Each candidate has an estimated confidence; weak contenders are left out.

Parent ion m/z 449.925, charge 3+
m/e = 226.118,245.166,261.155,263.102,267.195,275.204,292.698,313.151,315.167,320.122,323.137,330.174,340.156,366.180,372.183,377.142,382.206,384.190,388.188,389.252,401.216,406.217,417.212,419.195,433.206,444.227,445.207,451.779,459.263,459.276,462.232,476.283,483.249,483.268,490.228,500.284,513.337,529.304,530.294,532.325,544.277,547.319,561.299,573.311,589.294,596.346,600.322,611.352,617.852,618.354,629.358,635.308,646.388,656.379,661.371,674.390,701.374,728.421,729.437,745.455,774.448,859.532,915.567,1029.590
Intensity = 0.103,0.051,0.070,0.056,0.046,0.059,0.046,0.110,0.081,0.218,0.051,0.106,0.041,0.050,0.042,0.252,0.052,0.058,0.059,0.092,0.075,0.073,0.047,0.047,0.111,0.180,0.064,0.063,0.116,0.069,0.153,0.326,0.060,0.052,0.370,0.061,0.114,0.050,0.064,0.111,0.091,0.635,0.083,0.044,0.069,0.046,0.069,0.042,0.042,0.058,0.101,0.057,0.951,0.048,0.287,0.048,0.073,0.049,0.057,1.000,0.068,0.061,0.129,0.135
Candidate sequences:
1) IGFDGIVVASNKK | 0.99
Mods: none | Calculated monoisotopic mass: 1346.7558 Da | Cleavages seen: 9 of 12 | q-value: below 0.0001 | Residues the ladder does not order: G2-D4
Fragment annotation:
263.102  internal-FD
275.204  y2
320.122  internal-GFD
389.252  y3
401.216  internal-ASNK
433.206  b4
459.263  y4-NH3
462.232  a5
476.283  y4
490.228  b5
529.304  y5-H2O
530.294  y5-NH3
547.319  y5
617.852  y12++
618.354  y12++ isotope
629.358  y6-NH3
646.388  y6
728.421  y7-NH3
745.455  y7
915.567  y9

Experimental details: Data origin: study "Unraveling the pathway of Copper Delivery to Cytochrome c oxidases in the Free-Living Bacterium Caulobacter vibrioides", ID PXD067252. The sample under study is from Caulobacter vibrioides NA1000. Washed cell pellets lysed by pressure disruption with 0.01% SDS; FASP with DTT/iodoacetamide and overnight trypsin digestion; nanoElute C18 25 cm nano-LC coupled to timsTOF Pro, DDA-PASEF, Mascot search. Conditions of this sample: strain: NA1000; material: whole cells. The peptides come from proteins digested with trypsin. MS instrument: timsTOF Pro.